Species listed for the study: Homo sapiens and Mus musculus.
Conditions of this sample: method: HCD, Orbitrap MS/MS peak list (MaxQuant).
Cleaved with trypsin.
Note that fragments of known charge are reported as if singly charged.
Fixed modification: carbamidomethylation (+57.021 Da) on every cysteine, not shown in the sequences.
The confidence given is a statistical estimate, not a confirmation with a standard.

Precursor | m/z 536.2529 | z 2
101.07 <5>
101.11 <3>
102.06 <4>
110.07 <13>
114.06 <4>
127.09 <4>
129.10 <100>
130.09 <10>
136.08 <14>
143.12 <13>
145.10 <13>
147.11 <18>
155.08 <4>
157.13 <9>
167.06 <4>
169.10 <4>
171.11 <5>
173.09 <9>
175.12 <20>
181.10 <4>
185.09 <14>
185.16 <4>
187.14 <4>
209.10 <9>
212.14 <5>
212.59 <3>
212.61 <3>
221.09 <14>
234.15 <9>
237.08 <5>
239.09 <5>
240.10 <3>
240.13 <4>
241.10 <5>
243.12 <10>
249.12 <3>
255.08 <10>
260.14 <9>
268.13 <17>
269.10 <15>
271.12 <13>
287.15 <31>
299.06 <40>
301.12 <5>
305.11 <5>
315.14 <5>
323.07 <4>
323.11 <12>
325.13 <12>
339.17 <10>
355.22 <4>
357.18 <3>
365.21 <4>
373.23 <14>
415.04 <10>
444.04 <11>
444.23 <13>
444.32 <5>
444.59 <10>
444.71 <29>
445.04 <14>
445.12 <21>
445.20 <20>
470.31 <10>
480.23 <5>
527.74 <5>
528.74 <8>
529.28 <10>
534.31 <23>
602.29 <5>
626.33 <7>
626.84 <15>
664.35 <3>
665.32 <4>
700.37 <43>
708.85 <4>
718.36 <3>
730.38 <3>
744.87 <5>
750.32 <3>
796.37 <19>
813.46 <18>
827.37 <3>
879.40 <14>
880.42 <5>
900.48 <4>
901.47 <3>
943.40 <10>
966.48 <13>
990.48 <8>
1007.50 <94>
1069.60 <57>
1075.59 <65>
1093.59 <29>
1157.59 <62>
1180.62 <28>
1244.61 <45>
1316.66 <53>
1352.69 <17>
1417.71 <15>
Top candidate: KMM(ox)EIM(ox)TR
Est. probability: 0.60
Other contenders: KM(ox)MEIM(ox)TR (0.30)
These differ only in where the modification sits.
Measured neutral mass: 1070.491 Da
Annotation for the leading candidate: 101.11: a1, 102.06: E immonium, 175.12: y1, 260.14: b2, 527.74: p-NH3(2+), 665.32: y5, 943.40: y7